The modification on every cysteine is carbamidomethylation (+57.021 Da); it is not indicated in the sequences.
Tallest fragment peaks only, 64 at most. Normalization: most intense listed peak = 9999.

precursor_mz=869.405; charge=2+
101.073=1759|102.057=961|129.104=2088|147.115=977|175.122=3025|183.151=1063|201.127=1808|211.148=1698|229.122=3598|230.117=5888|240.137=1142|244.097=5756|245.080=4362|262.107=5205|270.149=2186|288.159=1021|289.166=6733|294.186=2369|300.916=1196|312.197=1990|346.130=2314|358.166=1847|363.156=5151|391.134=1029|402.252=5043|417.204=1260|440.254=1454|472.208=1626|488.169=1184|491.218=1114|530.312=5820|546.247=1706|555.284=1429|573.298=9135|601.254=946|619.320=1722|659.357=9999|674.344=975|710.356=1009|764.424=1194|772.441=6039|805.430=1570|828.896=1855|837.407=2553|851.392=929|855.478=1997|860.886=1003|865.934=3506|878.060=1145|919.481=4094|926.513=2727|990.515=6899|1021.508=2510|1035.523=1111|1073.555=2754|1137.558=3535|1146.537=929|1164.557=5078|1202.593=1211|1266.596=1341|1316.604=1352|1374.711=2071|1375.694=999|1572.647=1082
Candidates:
#1 LDENEM[Oxidation]AM[Oxidation]IEQLNR [0.99]
PTMs: oxidation on M6 and oxidation on M8; Molecular formula: C69H116N20O28S2; Monoisotopic mass: 1736.7709 Da; Taxon: Brochothrix thermosphacta
Annotation: 175.122 y1, 289.166 y2, 402.252 y3, 530.312 y4, 659.357 y5, 772.441 y6, 919.481 y7, 990.515 y8, 1137.558 y9, 1266.596 y10, 229.122 b2, 358.166 b3, 472.208 b4, 601.254 b5, 855.478 y7-CH4SO, 926.513 y8-CH4SO, 1073.555 y9-CH4SO, 1202.593 y10-CH4SO, 201.127 a2, 837.407 prec-CH4SO²⁺, 860.886 prec-NH3²⁺, 391.134 int. NEM[Oxidation], 488.169 int. DENE, 101.073 immonium Q, 102.057 immonium E

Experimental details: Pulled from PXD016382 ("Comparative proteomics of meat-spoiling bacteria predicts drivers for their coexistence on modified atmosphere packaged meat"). Recorded for this sample: material: bacterial cells; medium: meat simulation medium; time: exponential growth phase. The protein sample was treated with trypsin for digestion. Acquisition details: instrument Q Exactive HF-X, fragmentation HCD.